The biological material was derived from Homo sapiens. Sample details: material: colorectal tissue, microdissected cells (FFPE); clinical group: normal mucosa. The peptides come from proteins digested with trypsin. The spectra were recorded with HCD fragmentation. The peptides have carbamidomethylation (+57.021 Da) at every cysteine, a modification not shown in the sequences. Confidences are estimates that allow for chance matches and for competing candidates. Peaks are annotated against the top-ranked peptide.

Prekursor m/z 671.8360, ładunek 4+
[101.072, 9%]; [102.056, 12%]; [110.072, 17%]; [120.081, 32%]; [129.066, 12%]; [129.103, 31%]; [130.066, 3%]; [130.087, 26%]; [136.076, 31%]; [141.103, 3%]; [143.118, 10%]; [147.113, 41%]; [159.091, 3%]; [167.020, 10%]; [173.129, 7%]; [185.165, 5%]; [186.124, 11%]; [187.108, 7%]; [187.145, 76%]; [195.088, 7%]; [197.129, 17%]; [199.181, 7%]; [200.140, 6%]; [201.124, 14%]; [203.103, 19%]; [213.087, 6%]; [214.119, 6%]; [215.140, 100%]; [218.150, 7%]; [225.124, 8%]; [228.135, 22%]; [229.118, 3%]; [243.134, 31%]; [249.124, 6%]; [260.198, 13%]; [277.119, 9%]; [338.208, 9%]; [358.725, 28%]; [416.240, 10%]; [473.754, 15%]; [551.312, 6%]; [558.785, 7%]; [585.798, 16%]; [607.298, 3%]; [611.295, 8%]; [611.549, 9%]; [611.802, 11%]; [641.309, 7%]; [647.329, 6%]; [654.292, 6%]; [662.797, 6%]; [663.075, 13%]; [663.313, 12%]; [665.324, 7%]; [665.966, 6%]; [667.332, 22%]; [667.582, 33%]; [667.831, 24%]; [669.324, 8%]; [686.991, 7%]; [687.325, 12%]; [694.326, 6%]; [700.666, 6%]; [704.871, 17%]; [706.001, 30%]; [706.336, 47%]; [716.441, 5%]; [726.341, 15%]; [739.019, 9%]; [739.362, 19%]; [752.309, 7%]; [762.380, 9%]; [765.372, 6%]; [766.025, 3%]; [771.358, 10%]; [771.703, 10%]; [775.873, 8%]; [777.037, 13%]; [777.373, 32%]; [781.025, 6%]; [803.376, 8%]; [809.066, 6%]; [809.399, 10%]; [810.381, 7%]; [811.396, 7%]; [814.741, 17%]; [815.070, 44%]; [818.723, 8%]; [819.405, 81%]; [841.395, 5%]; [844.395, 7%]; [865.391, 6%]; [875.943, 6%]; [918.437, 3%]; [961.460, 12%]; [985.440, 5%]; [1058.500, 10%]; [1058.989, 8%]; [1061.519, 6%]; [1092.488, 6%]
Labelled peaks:
mz,ion
215.140,a2
706.336,y18^3 M+1
815.070,y21^3 M+1
147.113,y1
667.582,precursor-NH3^4
120.081,immonium F
777.373,y20^3 M+1
243.134,b2
129.103,y1-H2O
706.001,y18^3
358.725,y6^2
130.087,y1-NH3
667.831,precursor-NH3^4 M+1
667.332,precursor-H2O^4
228.135,internal IN
739.362,b13-NH3^2
110.072,immonium H
814.741,y21^3
726.341,y12^2
473.754,y8^2
777.037,y20^3
260.198,y2
961.460,y16^2
102.056,a1
687.325,y17^3 M+1
186.124,internal NV-CO
416.240,y7^2
1058.500,y18^2
338.208,b3-H2O
739.019,y19^3
277.119,internal FE
775.873,y13^2
669.324,y11^2
225.124,b2-H2O
844.395,y14^2
558.785,b10-H2O^2
195.088,internal GH
686.991,y17^3
187.108,internal SV
641.309,y16^3
214.119,internal NV
249.124,internal FE-CO
1061.519,y9
551.312,b5-H2O
200.140,internal IN-CO
716.441,y6
918.437,b16-H2O^2
Ranked matches: {"EIINVGHSFHVNFEDN(deam)DNRSVLK": "99%"}
Formula: C117H178N34O39
Theoretical neutral mass: 2683.2990 Da
Cleavages seen: 16 of 22
Taxon: Homo sapiens
Observed mass: 2683.315 Da
Order not shown by the fragments: E1-I2, S8-F9, F13-E14, N18-V21